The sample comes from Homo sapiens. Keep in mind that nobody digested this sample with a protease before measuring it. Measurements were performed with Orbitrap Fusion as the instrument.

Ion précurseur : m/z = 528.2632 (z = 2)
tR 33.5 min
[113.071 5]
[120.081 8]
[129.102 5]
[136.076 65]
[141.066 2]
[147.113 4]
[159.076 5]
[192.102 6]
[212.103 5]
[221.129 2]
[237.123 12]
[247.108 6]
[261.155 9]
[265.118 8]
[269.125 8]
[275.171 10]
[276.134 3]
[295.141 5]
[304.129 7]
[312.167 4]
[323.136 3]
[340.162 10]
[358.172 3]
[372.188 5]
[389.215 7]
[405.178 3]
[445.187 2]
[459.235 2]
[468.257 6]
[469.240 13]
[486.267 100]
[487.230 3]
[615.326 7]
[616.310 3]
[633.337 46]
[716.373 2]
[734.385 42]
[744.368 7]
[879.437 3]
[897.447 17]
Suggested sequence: GTYTFPNGAK
Conf.: 99%
Chemical formula: C48H70N12O15; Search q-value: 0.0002; Order not shown by the fragments: G1-T2, G8-A9
Interpreted peaks: 147.113 = y_1 +K, 275.171 = y_3 +GA, 389.215 = y_4 +N, 486.267 = y_5 +P, 633.337 = y_6 +F, 734.385 = y_7 +T, 897.447 = y_8 +Y, 159.076 = b_2 +GT, 129.102 = y_1-18, 372.188 = y_4-17, 469.240 = y_5-17, 616.310 = y_6-17, 716.373 = y_7-18, 879.437 = y_8-18, 141.066 = b_2-18, 304.129 = b_3-18, 405.178 = b_4-18, 212.103 = PN internal, 237.123 = TY-28 internal, 247.108 = TY-18 internal, 265.118 = TY internal, 269.125 = PNG internal, 340.162 = PNGA internal, 120.081 = imm. F, 136.076 = imm. Y